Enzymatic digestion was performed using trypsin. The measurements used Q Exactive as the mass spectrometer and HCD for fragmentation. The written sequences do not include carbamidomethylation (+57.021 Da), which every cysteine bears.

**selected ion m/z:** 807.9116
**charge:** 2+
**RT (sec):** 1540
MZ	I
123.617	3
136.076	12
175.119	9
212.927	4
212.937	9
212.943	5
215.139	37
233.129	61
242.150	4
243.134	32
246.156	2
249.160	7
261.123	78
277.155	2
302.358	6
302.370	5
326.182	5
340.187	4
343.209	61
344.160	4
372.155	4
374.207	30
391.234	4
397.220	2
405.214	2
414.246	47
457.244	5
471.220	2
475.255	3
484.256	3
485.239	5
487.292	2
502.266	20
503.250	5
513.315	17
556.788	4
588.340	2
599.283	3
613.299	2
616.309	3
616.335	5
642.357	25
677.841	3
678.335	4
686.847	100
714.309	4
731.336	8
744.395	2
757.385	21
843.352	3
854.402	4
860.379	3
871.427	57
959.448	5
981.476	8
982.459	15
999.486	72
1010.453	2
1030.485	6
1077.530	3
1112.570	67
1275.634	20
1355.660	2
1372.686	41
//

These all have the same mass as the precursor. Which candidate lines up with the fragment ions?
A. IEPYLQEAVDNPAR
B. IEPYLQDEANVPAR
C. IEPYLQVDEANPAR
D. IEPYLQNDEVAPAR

Choice D, IEPYLQNDEVAPAR. b and y ions matched: 16 for A, 15 for B, 16 for C and 19 for D.

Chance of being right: 99%
Matched peaks:
136.076,imm Y
175.119,y1
215.139,a2
233.129,int(PY-CO)
242.150,int(LQ)
243.134,b2
246.156,y2
249.160,int(YL-CO)
261.123,int(PY)
277.155,int(YL)
326.182,y3-NH3
340.187,b3
343.209,y3
374.207,int(PYL)
397.220,y4-NH3
405.214,int(YLQ)
414.246,y4
471.220,int(LQND)
475.255,a4
485.239,b4-H2O
502.266,int(PYLQ)
503.250,b4
513.315,y5
556.788,y10++
588.340,a5
616.309,int(PYLQN)
616.335,b5
642.357,y6
677.841,y12-H2O++
678.335,y12-NH3++
686.847,y12++
731.336,int(PYLQND)
744.395,b6
757.385,y7
854.402,y8-NH3
871.427,y8
981.476,y9-H2O
982.459,y9-NH3
999.486,y9
1112.570,y10
1275.634,y11
1355.660,y12-NH3
1372.686,y12